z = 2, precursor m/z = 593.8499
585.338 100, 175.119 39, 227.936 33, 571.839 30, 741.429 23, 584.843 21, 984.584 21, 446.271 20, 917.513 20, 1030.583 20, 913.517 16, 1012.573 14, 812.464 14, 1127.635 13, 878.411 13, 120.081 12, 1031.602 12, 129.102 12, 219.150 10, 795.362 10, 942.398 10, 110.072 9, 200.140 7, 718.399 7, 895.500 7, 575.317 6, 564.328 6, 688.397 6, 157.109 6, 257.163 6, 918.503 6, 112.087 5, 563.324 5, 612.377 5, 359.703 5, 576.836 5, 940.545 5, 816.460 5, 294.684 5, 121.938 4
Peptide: RLTQLEATVR
Confidence: 99%
Formula: C50H91N17O16; Calculated monoisotopic mass: 1185.6830 Da; Precursor mass error: +1.9 ppm; Backbone bonds with an ion: 9 of 9; Organism: Heterocephalus glaber; Precursor neutral mass: 1185.685 Da
Explained peaks: {"imm(R-NH3)": 112.087, "y1-H2O": 157.109, "y1": 175.119, "y2-NH3": 257.163, "y4": 446.271, "y5": 575.317, "parent-H2O^2+": 584.843, "parent-NH3^2+": 585.338, "b5": 612.377, "y6": 688.397, "b6": 741.429, "b7": 812.464, "y7": 816.460, "b8-H2O": 895.500, "b8": 913.517, "y8": 917.513, "a9": 984.584, "b9": 1012.573, "y9": 1030.583}

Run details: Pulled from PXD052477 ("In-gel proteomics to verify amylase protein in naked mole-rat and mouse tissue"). Species listed for the study: Mus musculus and Heterocephalus glaber. Conditions of this sample: extract: in-gel tryptic digest. Enzyme: trypsin. Fragmentation was carried out by HCD, with Orbitrap Exploris 480 as the instrument.